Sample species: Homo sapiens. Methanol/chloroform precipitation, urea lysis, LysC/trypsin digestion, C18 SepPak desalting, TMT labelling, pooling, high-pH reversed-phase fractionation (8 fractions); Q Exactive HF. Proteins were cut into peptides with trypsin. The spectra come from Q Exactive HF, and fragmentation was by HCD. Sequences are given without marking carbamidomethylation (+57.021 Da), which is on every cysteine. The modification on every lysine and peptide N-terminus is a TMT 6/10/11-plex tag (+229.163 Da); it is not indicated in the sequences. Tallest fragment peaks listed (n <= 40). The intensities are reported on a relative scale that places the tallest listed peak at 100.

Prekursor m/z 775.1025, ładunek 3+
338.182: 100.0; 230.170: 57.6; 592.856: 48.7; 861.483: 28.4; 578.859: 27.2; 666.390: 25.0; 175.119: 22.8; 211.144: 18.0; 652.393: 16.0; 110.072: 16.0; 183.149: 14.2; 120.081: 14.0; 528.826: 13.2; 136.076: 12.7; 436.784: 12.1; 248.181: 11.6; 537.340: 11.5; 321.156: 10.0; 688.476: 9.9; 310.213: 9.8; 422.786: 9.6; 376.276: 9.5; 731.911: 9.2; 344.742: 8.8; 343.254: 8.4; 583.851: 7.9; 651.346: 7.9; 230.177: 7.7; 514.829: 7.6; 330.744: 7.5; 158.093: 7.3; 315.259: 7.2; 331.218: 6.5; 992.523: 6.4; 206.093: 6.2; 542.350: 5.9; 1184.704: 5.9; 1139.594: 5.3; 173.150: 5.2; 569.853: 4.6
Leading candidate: TKPSPSQFMPLVVDYR
Certainty: confident, 99%
PTMs: only the fixed ones
Precursor error: +1.9 ppm
Matched intensity: 75%
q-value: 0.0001
Measured neutral mass: 2322.286 Da
Order not fixed by the main ion series: P3-S4, P5-S6, P10-L11, V12-D14
What each peak is: 175.119 = y_1; 338.182 = y_2; 651.346 = y_5; 861.483 = y_7; 992.523 = y_8; 1139.594 = y_9; 331.218 = b_1; 688.476 = b_2; 344.742 = b_2^2; 436.784 = b_4^2; 528.826 = b_6^2; 1184.704 = b_7; 592.856 = b_7^2; 666.390 = b_8^2; 731.911 = b_9^2; 158.093 = y_1-NH3; 321.156 = y_2-NH3; 583.851 = b_7-H2O^2; 183.149 = internal PL-CO; 211.144 = internal PL; 310.213 = internal PLV; 542.350 = internal KPS; 120.081 = imm(F); 136.076 = imm(Y); 230.170 = cleaved tag